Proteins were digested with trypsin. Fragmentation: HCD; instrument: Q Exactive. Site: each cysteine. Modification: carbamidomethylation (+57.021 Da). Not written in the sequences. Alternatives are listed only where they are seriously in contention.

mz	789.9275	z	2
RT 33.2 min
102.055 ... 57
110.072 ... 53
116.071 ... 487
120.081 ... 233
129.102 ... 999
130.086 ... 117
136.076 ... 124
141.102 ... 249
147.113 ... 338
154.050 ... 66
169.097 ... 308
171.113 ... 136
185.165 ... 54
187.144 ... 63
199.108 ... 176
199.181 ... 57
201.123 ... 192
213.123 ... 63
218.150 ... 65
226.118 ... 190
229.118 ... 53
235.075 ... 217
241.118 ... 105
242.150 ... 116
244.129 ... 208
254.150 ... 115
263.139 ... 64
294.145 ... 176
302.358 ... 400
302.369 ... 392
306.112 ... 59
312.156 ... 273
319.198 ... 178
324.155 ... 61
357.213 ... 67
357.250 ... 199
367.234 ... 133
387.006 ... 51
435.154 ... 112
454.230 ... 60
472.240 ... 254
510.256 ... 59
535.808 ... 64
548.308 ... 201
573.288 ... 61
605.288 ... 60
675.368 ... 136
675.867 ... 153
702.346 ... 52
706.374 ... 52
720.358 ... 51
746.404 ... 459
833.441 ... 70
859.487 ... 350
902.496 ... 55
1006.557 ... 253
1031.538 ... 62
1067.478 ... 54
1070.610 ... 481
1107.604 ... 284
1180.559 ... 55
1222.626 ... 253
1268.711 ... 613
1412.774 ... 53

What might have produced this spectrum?
LDKDTFIANLETAK
Conf.: 99%

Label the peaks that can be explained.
[(147.113, "y1"), (218.150, "y2"), (319.198, "y3"), (675.368, "y6"), (746.404, "y7"), (859.487, "y8"), (1006.557, "y9"), (1107.604, "y10"), (1222.626, "y11"), (675.867, "y12 2+"), (229.118, "b2"), (357.213, "b3"), (472.240, "b4"), (573.288, "b5"), (720.358, "b6"), (833.441, "b7"), (129.102, "y1-H2O"), (130.086, "y1-NH3"), (454.230, "b4-H2O"), (702.346, "b6-H2O"), (201.123, "a2"), (102.055, "E immonium"), (120.081, "F immonium")]